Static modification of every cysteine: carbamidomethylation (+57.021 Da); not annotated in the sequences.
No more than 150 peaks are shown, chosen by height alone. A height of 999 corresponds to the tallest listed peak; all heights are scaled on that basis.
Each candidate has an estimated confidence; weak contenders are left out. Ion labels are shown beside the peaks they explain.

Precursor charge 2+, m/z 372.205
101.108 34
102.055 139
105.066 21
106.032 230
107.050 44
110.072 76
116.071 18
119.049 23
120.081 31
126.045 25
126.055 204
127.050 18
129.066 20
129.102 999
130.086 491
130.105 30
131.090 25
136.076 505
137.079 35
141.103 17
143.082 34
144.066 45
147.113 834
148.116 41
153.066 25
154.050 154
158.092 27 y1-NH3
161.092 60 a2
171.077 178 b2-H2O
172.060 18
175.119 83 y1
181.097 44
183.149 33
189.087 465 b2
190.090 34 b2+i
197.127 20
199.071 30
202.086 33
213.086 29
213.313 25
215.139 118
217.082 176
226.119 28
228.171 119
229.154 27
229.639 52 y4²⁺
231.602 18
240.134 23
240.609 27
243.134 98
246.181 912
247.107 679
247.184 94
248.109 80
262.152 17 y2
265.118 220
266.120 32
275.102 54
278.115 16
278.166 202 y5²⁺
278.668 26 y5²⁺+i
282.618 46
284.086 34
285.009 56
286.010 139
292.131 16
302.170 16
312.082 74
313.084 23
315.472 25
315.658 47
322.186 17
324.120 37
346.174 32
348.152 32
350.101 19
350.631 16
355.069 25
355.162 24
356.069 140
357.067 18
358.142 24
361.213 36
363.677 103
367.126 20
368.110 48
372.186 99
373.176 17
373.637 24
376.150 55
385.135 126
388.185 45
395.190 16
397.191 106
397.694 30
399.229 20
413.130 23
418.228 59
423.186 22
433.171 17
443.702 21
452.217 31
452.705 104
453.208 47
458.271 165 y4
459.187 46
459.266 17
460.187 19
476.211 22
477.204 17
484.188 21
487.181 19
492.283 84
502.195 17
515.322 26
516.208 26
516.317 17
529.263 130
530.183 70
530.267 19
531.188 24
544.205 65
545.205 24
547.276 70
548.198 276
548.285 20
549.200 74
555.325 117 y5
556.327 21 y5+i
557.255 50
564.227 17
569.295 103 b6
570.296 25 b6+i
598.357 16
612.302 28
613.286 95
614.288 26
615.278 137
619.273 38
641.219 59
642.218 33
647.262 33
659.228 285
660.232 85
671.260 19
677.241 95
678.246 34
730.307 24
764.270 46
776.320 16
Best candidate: TSPPVSR [90%]
Calculated monoisotopic mass: 742.3974 Da
Bonds covered: 4 of 6
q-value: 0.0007
Taxon: Mus musculus
Neutral mass: 742.395 Da
Order taken from the database: T1-S2, P4-V5

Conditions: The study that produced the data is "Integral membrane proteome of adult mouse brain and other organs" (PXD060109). The sample was taken from Mus musculus. The sample: genotype: wild type; material: intestine; extract: integral membrane fraction (carbonate-extracted); time: adult. Proteins were proteolysed with trypsin.